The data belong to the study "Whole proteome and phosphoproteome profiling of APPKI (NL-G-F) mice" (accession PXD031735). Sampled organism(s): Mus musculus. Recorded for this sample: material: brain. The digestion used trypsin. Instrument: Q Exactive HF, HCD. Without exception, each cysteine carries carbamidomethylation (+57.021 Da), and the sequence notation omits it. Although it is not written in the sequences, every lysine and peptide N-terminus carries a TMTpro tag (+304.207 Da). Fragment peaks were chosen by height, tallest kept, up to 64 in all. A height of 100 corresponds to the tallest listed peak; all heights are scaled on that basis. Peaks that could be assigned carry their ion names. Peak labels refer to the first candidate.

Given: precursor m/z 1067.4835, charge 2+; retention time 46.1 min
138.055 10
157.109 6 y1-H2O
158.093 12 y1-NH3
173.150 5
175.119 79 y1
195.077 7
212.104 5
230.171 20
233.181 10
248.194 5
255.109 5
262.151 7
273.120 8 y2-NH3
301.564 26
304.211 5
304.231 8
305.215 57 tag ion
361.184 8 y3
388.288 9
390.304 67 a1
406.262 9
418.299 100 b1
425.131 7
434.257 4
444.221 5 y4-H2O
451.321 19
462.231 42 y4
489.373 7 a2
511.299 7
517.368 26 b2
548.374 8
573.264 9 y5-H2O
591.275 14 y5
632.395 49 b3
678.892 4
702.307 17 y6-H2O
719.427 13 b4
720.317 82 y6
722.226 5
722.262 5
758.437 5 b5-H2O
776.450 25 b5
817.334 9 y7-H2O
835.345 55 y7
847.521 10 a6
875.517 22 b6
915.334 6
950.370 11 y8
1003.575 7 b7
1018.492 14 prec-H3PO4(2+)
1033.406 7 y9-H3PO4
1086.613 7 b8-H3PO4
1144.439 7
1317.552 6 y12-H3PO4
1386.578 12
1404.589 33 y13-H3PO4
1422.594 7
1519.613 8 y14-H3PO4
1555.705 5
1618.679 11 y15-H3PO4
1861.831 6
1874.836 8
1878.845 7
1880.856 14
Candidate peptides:
- IVDSGVQT[+79.9663]DDEETADR [99%]
Mods: phosphorylation on T8; Chemical formula: C77[13C]7H138N21[15N]2O39P; Mass error: +4.2 ppm; Bond coverage: 14 of 15; Protein match: Protein piccolo (Pclo, Q9QYX7); Protein positions: 3369-3384; Species: Mus musculus; Stretches of unproven order: A14-D15